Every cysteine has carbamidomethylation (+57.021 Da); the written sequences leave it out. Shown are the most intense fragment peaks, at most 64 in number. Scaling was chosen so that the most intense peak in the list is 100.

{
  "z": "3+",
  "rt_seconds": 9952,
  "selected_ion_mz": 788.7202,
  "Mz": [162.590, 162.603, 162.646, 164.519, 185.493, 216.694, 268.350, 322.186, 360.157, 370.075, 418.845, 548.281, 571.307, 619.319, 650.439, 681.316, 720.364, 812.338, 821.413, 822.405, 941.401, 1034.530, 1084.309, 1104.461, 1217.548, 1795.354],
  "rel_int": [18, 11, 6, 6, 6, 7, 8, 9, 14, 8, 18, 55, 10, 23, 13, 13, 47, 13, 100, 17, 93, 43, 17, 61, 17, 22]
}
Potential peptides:
1. DHIDTVMEYLINVTTAPEFR | high, 99%
Molecular formula: C105H162N26O34S | Mass error: -3.4 ppm | Matched intensity: 73% | Cleavages seen: 10 of 19 | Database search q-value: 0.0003
Fragment ions: y2 322.19, int VME 360.16, y4 548.28, y5 619.32, b6 681.32, y6 720.36, y7 821.41, b8 941.40, y9 1034.53, b9 1104.46, b10 1217.55

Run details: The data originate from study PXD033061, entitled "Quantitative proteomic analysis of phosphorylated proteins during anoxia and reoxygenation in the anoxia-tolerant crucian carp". Organism: Carassius carassius. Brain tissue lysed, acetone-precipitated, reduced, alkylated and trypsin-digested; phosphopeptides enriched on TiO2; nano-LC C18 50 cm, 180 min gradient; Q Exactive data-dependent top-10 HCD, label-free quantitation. Experimental condition: material: brain; extract: phosphopeptides (TiO2 enrichment). Digestion enzyme: trypsin. The mass spectrometer was Q Exactive.